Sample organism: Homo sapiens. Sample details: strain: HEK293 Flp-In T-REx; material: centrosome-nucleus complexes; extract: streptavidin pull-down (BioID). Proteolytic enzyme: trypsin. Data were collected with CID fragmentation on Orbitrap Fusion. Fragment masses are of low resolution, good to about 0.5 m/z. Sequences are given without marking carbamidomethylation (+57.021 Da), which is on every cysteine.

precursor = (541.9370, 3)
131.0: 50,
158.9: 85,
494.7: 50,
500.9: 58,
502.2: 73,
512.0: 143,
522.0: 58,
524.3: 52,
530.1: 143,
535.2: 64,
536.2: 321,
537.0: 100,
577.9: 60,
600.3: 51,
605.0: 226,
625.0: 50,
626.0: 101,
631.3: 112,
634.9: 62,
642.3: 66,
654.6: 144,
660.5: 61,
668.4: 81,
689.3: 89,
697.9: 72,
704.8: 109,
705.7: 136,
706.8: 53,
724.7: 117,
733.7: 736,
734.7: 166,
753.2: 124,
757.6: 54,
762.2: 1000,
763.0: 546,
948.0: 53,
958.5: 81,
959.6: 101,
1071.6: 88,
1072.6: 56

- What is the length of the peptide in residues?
  Its length is 15 residues.

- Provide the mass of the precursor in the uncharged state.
  Multiplying (m/z − 1.00728) by 3 gives a neutral mass of 1622.789 Da.

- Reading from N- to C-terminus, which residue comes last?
  Residue: lysine (K).

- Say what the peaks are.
    958.5 y(8)
  1071.6 y(9)
  605.0 y(10) 2+
  654.6 y(11) 2+
  704.8 y(12) 2+
  733.7 y(13) 2+
  762.2 y(14) 2+
  158.9 b(2)
  724.7 y(13)-H2O 2+
  535.2 b(6)-H2O
  1072.6 y(9) 13C

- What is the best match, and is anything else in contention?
  TGGTVHLDEDQNPIK 0.99

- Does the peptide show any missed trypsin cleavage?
  None were missed.

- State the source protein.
  Neuroguidin (NGDN, Q8NEJ9), residues 282 to 296.